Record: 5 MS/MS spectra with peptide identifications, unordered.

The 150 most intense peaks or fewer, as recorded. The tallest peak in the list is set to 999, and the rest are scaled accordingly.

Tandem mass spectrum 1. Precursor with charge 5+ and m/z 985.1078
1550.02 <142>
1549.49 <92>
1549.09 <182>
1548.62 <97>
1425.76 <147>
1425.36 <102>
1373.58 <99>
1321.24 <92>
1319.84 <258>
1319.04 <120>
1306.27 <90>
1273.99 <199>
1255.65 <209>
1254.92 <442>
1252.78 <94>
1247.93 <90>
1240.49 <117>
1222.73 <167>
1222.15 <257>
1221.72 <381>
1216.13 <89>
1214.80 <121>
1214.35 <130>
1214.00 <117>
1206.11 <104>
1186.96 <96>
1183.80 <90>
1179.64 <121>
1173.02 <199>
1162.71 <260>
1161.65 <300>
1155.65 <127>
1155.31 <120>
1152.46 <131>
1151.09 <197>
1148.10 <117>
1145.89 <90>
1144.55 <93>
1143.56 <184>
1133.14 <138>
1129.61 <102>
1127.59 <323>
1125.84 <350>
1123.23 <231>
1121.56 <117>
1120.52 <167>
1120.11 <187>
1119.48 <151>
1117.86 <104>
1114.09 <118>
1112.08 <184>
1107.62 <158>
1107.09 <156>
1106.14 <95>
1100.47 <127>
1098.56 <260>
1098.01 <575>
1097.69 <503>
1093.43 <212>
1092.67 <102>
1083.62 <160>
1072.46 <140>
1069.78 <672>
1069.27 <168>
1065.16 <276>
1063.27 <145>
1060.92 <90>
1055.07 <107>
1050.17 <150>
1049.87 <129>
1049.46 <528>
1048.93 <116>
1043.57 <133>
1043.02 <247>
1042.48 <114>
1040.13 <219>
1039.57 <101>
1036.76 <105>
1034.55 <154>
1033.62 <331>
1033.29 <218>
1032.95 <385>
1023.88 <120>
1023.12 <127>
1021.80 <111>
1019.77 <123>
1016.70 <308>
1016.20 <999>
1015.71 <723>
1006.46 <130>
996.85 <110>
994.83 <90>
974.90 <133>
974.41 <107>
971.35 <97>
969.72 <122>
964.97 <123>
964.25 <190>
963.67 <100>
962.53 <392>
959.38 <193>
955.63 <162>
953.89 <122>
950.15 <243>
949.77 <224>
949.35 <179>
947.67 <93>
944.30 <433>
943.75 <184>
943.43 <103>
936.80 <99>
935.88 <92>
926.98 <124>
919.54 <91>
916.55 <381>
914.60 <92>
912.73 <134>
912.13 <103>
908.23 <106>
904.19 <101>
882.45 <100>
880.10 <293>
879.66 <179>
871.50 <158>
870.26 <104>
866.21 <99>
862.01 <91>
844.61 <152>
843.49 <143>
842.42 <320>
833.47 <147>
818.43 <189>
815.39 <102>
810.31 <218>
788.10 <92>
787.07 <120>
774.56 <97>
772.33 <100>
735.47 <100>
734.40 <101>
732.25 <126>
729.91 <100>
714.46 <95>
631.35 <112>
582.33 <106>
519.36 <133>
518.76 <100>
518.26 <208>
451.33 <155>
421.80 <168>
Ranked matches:
1. [TMTpro]-NREELDK[TMTpro]YWSQQIEESTTVVTTQSAEVGAAETTLTELR [90%]
Modifications: a TMTpro tag on the N-terminus and a TMTpro tag on K7 | Formula: C199[13C]14H344N52[15N]4O76 | Precursor error: -2.0 ppm | Backbone bonds with an ion: 10 of 37 | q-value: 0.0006 | From protein: Keratin, type I cytoskeletal 18 (KRT18, P05783) | Precursor neutral mass: 4920.503 Da | Order taken from the database: N1-E14, E15-V20, T22-Q23, S24-E26, G28-A29, E31-T33, T35-R38
Annotated peaks:
y4 518.26
y5 631.35
y8 962.53
y9 1033.62
y11 1161.65
y24²⁺ 1247.93
b20³⁺ 1015.71
b21³⁺ 1049.46
b23³⁺ 1125.84
b26³⁺ 1221.72
y7 or b4 833.47
y8 iso1 963.67
y9 iso1 1034.55
y11 iso1 1162.71

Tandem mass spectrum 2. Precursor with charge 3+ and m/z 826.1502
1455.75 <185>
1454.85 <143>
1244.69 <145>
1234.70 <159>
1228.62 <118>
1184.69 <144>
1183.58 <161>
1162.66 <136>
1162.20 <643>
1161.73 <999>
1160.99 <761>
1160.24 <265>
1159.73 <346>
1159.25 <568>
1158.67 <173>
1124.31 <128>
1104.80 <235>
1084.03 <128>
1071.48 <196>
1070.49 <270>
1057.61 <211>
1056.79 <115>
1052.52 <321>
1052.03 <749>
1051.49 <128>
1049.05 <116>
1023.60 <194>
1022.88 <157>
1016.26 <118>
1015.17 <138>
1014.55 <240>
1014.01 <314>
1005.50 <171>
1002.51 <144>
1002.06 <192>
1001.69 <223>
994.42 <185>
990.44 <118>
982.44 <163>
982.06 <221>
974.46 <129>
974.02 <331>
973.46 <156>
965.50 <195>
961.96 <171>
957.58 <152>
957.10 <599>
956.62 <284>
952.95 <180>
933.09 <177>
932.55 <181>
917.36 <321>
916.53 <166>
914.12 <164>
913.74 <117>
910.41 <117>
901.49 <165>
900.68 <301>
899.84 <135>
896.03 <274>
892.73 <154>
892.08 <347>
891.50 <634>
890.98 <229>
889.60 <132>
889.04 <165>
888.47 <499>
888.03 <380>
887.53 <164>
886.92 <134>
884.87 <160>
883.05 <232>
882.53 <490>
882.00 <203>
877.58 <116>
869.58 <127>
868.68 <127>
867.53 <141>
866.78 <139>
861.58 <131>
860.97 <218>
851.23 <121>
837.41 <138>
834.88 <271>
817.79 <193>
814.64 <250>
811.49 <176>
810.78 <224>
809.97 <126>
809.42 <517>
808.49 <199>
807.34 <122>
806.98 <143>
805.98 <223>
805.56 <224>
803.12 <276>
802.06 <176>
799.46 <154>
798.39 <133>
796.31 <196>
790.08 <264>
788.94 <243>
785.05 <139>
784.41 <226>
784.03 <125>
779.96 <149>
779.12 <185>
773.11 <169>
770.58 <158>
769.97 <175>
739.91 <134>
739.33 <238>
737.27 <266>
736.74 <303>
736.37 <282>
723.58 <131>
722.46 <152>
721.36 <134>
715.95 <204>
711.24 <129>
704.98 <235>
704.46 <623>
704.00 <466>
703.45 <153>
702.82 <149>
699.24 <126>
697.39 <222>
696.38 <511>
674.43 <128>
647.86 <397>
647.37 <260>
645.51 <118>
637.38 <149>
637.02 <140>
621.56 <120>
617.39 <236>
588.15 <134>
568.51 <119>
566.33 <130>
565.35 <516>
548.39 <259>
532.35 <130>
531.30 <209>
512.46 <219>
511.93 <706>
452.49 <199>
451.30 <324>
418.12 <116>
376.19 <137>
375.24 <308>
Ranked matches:
1. [TMTpro]-GLK[TMTpro]DGTILC[Carbamidomethyl]TLMNK[TMTpro] [99%]
Modifications: a TMTpro tag on the N-terminus, a TMTpro tag on K3, carbamidomethylation on C9 and a TMTpro tag on K14 | Formula: C90[13C]21H193N21[15N]6O30S2 | Precursor error: -3.5 ppm | Backbone bonds with an ion: 9 of 13 | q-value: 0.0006 | From protein: Calponin-2 (CNN2, Q99439) | Precursor neutral mass: 2475.429 Da | Order taken from the database: G1-L2, K3-D4, G5-I7
Annotated peaks:
y1 451.30
y2 565.35
y3 696.38
y4 809.42
y5 910.41
y6 1070.49
y7 1183.58
y10 1454.85
y12²⁺ 1001.69
b4²⁺ 511.93
b7²⁺ 647.86
b8²⁺ 704.00
b9²⁺ 784.03
b11²⁺ 891.50
b12²⁺ 956.62
b13²⁺ 1014.01
y2 iso1 566.33
y3 iso1 697.39
y6 iso1 1071.48
y7 iso1 1184.69

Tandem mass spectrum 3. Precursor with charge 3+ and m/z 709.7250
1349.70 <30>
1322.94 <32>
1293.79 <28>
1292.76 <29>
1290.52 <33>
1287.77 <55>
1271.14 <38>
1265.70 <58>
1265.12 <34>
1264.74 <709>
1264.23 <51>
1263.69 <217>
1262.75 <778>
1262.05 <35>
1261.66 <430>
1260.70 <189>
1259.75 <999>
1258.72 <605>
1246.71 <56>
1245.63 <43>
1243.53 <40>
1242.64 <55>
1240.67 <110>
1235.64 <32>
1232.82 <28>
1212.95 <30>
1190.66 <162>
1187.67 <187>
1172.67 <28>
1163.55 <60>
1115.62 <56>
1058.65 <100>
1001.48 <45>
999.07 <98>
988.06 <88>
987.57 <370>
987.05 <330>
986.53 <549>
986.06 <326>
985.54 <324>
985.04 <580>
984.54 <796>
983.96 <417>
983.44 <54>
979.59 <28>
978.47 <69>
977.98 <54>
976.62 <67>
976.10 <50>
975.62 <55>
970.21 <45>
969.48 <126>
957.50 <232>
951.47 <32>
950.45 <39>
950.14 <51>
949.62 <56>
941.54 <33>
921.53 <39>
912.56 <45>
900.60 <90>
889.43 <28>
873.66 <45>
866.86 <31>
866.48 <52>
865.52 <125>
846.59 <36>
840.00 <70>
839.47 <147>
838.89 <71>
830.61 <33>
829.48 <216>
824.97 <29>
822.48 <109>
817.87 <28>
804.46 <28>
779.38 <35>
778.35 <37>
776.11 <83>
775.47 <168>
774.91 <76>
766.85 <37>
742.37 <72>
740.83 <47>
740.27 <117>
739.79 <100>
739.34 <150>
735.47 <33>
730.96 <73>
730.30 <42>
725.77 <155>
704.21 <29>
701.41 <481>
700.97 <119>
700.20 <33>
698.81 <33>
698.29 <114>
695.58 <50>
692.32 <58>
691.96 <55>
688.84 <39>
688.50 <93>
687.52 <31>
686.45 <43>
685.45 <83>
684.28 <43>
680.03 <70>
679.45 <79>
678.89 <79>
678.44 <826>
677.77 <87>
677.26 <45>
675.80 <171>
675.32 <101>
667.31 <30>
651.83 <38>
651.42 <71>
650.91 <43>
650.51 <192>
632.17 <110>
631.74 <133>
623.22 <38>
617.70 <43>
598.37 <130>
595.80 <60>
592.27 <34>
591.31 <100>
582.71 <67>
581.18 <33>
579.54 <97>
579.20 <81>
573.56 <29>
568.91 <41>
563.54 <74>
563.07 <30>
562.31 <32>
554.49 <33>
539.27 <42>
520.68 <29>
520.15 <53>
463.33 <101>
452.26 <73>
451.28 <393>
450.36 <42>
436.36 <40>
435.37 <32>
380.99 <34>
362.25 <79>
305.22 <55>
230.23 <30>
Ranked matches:
1. [TMTpro]-MRPGVAC[Carbamidomethyl]SVSQAQK[TMTpro] [98%]
Modifications: a TMTpro tag on the N-terminus, carbamidomethylation on C7 and a TMTpro tag on K14 | Formula: C77[13C]14H157N23[15N]4O26S2 | Precursor error: -2.5 ppm | Backbone bonds with an ion: 6 of 13 | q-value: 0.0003 | From protein: Large ribosomal subunit protein uL6 (RPL9, P32969) | Precursor neutral mass: 2126.153 Da | Order taken from the database: R2-V9
Annotated peaks:
y1 451.28
y2 579.54
y3 650.51
y5 865.52
b1 436.36
b9 1262.75
b9²⁺ 631.74
b10 1349.70
b10²⁺ 675.80
b11²⁺ 739.34
b7-H2O 1058.65
y1 iso1 452.26
y5 iso1 866.48
b9 iso1 1263.69

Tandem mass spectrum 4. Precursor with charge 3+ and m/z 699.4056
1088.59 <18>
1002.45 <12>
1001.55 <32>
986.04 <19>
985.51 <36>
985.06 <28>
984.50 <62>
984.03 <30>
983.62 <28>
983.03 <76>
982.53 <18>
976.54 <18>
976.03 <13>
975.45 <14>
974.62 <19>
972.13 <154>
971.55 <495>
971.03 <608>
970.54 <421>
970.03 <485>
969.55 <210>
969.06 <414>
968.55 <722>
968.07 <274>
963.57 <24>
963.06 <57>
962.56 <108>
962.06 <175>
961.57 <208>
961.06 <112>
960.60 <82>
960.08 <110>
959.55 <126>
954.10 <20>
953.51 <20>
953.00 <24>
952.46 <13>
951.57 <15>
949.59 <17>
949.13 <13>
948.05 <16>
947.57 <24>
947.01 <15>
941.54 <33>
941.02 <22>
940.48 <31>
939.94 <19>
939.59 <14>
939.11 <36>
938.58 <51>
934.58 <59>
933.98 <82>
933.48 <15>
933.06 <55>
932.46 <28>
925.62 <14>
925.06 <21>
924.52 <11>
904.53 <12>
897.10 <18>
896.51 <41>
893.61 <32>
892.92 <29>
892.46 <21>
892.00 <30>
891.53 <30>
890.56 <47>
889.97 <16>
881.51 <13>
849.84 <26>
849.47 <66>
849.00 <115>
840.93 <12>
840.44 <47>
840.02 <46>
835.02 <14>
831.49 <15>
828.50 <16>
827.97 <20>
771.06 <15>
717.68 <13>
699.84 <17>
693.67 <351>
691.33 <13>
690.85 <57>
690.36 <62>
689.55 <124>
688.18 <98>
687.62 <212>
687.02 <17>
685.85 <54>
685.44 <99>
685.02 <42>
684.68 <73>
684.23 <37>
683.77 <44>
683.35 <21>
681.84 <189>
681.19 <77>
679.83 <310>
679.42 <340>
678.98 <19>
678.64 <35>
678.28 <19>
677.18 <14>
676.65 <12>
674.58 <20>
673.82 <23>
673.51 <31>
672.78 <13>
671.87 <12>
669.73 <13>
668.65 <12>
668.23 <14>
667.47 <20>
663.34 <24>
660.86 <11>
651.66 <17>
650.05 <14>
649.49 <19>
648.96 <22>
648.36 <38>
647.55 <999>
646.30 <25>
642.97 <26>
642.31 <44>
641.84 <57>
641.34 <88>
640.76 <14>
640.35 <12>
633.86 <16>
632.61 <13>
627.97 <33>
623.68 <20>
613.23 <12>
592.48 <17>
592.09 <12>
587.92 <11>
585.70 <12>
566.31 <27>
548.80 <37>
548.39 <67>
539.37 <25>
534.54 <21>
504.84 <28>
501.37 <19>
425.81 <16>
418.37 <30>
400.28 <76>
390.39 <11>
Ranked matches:
1. [TMTpro]-LK[TMTpro]GTSPSSSSRPQR [90%]
Modifications: a TMTpro tag on the N-terminus and a TMTpro tag on K2 | Formula: C76[13C]14H156N24[15N]4O28 | Precursor error: -2.2 ppm | Backbone bonds with an ion: 4 of 13 | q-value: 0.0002 | From protein: Nuclear pore complex protein Nup93 (NUP93, Q8N1F7) | Precursor neutral mass: 2095.195 Da | Order taken from the database: K2-S5, P6-R11, P12-Q13
Annotated peaks:
y9 1001.55
b1 418.37
b11²⁺ 849.00
b13²⁺ 961.57
precursor-H2O³⁺ 693.67
y9 iso1 1002.45

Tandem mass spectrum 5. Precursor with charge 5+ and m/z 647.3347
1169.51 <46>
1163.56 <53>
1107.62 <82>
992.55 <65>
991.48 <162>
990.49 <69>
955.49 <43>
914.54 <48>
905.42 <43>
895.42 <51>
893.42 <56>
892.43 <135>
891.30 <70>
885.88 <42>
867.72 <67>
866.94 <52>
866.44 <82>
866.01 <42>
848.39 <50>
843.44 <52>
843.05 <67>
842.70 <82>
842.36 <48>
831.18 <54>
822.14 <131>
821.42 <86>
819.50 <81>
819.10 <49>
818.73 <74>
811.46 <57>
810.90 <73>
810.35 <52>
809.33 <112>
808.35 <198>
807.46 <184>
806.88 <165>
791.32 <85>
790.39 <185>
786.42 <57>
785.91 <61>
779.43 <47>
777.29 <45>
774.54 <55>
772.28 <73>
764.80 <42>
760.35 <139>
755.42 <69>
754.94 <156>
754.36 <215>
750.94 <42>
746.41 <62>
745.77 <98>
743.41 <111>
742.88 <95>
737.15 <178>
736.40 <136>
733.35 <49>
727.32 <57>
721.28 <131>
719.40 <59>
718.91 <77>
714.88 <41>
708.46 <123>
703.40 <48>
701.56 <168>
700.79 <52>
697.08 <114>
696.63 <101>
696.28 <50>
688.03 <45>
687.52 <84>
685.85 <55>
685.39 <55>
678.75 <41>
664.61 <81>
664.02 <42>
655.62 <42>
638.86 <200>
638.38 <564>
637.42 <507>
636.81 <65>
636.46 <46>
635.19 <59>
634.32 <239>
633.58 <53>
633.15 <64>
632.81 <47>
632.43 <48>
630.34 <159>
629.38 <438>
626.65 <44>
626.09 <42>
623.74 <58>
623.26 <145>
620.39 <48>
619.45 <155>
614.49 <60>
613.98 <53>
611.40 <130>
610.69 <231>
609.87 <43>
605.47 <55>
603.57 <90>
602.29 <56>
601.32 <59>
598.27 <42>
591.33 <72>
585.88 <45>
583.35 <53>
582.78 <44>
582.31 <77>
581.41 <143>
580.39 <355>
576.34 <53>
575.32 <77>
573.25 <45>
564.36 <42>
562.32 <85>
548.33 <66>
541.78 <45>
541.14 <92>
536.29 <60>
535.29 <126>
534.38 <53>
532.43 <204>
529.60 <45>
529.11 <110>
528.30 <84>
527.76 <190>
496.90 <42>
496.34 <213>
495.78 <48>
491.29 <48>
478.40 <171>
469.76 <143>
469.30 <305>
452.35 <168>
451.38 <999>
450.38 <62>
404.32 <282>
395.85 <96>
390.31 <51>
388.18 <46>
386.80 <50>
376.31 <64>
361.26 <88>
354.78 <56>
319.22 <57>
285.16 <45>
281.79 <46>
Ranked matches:
1. [TMTpro]-DDVSSFVDPGLALQDAQDLYAAGEK[TMTpro] [99%]
Modifications: a TMTpro tag on the N-terminus and a TMTpro tag on K25 | Formula: C130[13C]14H224N30[15N]4O49 | Precursor error: -1.9 ppm | Backbone bonds with an ion: 12 of 24 | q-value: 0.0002 | From protein: Annexin A8 (ANXA8, P13928) | Precursor neutral mass: 3231.637 Da | Order taken from the database: D1-D2, F6-D8, P9-A12, D15-Y20
Annotated peaks:
y1 451.38
y2 580.39
y3 637.42
y4 708.46
y5 779.43
y11²⁺ 742.88
y12²⁺ 806.88
b2 535.29
b3 634.32
b5 808.35
b8 1169.51
b12²⁺ 754.36
b4-H2O 703.40
b5-H2O 790.39
y1 iso1 452.35
b2 iso1 536.29
y2 iso1 581.41
b3 iso1 635.19
b5-H2O iso1 791.32
b5 iso1 809.33

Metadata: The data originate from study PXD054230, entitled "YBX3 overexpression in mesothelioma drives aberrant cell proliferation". Source organism: Homo sapiens. The study examines changes in RNA-binding proteins in malignant pleural mesothelioma using orthogonal organic phase separation (OOPS). Interfaces (RNA-bound proteins) and inputs (total proteome) of three patient-derived mesothelioma cell lines and healthy primary control cells grown under standard conditions were TMT-multiplexed and analysed, with each deposited result covering all cell lines. The sample: material: cultured cells; mixed conditions: mesothelioma patient-derived cell lines 7T, 8T, 13T and healthy primary control cells. Enzyme used for proteolysis: trypsin. Run on Orbitrap Fusion Lumos, fragmented with CID. The fragment scans are low resolution (about ±0.5 m/z).